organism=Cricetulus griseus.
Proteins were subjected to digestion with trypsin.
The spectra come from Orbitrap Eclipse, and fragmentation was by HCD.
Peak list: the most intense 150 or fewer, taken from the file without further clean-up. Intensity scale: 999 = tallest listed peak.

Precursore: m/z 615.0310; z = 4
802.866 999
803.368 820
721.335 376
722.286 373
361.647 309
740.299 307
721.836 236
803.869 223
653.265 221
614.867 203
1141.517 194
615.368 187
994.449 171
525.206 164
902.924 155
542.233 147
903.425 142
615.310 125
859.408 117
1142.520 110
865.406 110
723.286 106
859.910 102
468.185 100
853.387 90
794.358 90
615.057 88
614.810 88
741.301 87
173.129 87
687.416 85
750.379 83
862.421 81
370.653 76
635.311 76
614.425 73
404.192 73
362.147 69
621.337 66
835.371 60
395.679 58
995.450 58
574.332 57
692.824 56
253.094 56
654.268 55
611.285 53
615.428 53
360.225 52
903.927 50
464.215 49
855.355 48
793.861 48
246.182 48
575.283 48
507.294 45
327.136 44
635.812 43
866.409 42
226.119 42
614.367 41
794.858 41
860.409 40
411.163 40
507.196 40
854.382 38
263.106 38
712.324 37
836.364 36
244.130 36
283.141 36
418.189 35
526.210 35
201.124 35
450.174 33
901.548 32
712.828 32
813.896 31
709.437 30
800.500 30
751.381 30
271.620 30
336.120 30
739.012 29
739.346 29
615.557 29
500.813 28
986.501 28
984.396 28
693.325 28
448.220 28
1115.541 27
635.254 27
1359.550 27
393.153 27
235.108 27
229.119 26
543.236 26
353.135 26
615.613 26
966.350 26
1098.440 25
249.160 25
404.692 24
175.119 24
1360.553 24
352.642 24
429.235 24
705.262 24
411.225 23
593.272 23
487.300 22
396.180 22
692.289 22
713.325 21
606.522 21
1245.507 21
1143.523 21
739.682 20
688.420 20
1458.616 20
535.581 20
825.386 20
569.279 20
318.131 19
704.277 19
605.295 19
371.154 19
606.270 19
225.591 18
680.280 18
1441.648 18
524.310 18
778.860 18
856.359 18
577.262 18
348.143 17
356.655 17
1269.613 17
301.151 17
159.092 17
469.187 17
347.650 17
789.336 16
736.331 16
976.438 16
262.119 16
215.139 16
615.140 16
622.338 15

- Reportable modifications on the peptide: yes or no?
  Negative.

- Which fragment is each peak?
  802.866 y13^2+, 803.368 y13^2+ isotope, 721.335 y12^2+, 722.286 b8-H2O, 361.647 b8-H2O^2+, 740.299 b8, 721.836 y12^2+ isotope, 803.869 y13^2+ 2nd isotope, 653.265 b7, 1141.517 y9, 994.449 y8, 525.206 b6, 902.924 y15^2+, 903.425 y15^2+ isotope, 859.408 y14^2+, 1142.520 y9 isotope, 865.406 y7, 723.286 b8-H2O isotope, 859.910 y14^2+ isotope, 468.185 b5, 853.387 b9, 794.358 y13-NH3^2+, 741.301 b8 isotope, 173.129 int. SI-CO, 750.379 y6, 370.653 b8^2+, 635.311 y10^2+, 362.147 b8-H2O^2+ isotope, 621.337 y5, 835.371 b9-H2O, 995.450 y8 isotope, 692.824 y11^2+, 253.094 b2, 654.268 b7 isotope, 360.225 y3, 903.927 y15^2+ 2nd isotope, 464.215 int. YGDK, 793.861 y13-H2O^2+, 246.182 y2, 507.294 y4, 327.136 b7^2+, 635.812 y10^2+ isotope, 866.409 y7 isotope, 794.858 y13-NH3^2+ isotope, 860.409 y14^2+ 2nd isotope, 411.163 b4, 507.196 b6-H2O, 263.106 b6^2+, 712.324 y12-H2O^2+, 244.130 int. DK, 418.189 b9-H2O^2+, 526.210 b6 isotope, 201.124 int. SI, 450.174 b5-H2O, 712.828 y12-H2O^2+ isotope, 751.381 y6 isotope, 336.120 int. YGD, 693.325 y11^2+ isotope, 448.220 int. GDKF, 635.254 b7-H2O, 393.153 b4-H2O, 713.325 y12-H2O^2+ 2nd isotope, 1143.523 y9 2nd isotope, 535.581 y13^3+, 825.386 a9, 318.131 b7-H2O^2+, 371.154 b8^2+ isotope, 225.591 b5-H2O^2+, 1269.613 y10, 301.151 int. GDK, 469.187 b5 isotope, 976.438 y8-H2O, 262.119 int. NF, 622.338 y5 isotope

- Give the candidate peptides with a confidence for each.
  HDGTGGQSIYGDKFEDENFNVK, probability 0.99

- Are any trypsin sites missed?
  Yes: after K13 (1 in all).